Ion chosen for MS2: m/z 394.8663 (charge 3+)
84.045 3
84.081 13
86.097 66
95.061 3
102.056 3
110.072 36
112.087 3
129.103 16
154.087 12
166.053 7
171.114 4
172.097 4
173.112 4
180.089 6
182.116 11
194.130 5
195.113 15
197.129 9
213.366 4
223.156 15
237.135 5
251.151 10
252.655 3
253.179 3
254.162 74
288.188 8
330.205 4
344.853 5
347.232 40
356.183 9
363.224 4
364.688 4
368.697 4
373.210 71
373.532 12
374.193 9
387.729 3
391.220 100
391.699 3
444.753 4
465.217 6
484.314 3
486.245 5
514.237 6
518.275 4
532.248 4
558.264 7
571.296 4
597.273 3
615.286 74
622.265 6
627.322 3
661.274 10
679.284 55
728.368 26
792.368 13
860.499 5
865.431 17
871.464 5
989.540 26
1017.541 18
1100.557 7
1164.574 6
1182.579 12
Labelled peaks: 84.045 [immonium E-H2O] | 86.097 [immonium L/I] | 102.056 [immonium E] | 110.072 [immonium H] | 112.087 [immonium R-NH3] | 166.053 [y1] | 171.114 [internal LG] | 223.156 [internal HL-CO] | 237.135 [b2-NH3] | 251.151 [internal HL] | 252.655 [b4^2] | 254.162 [b2] | 363.224 [a3] | 373.210 [b3-H2O] | 373.532 [precursor-CH4SO^3] | 374.193 [b3-NH3] | 387.729 [b7^2] | 391.220 [b3] | 444.753 [b8^2] | 465.217 [y8^2] | 558.264 [y5-CH4SO] | 615.286 [y6-CH4SO] | 622.265 [y5] | 661.274 [y6-H2O] | 679.284 [y6] | 728.368 [y7-CH4SO] | 792.368 [y7] | 865.431 [y8-CH4SO] | 871.464 [b8-NH3] | 989.540 [a9] | 1017.541 [b9] | 1182.579 [precursor]
Peptide matches:
1. RPHLGGRNEM[Oxidation] (confidence 99%)
PTMs: oxidation on M10
Chemical formula: C47H79N19O15S
Precursor mass error: +4.0 ppm
Bonds covered: 7 of 9
Source protein: Transcription factor AP-2 gamma (TFAP2C, Q92754)
Location: 336-345
Order not shown by the fragments: R1-P2, G6-R7

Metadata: The analysed material came from Homo sapiens. Sample details: extract: MHC class I immunoprecipitated peptides. Keep in mind that nobody digested this sample with a protease before measuring it. Spectra from orbitrap.